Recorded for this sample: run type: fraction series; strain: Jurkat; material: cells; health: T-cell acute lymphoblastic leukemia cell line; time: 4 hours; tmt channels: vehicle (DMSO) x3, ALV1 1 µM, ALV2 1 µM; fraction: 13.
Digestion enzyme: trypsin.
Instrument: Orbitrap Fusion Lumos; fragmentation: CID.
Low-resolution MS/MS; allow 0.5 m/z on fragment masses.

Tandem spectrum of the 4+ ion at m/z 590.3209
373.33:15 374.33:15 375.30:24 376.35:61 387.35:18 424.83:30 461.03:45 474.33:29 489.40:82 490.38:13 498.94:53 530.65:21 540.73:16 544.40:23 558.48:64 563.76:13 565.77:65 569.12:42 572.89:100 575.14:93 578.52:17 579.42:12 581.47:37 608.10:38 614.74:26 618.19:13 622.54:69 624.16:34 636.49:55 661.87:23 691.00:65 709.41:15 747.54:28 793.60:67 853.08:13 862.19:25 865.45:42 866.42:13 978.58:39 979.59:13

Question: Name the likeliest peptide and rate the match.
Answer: (tmt)-SASNFELHVAQGDHFIK(tmt)
How sure: almost certain, 99%
Other possibilities: nothing close

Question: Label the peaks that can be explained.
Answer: 572.89 y(8)++; 575.14 b(14)+++; 489.40 y(2); 622.54 y(9)++; 793.60 b(13)++; 691.00 y(10)++; 558.48 b(8)++; 376.35 y(1); 636.49 y(3); 498.94 y(11)+++; 461.03 y(10)+++; 865.45 b(6); 978.58 b(7); 608.10 b(9)++; 624.16 b(15)+++; 747.54 y(11)++; 862.19 b(14)++; 661.87 b(16)+++; 387.35 y(4)++; 979.59 b(7) M+1; 866.42 b(6) M+1; 490.38 y(2) M+1; 853.08 b(14)-H2O++

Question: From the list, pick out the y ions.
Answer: y1, y2, y3, y4, y8, y9, y10 and y11.

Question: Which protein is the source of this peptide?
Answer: Thioredoxin domain-containing protein 5 (TXNDC5, Q8NBS9), residues 195 to 211.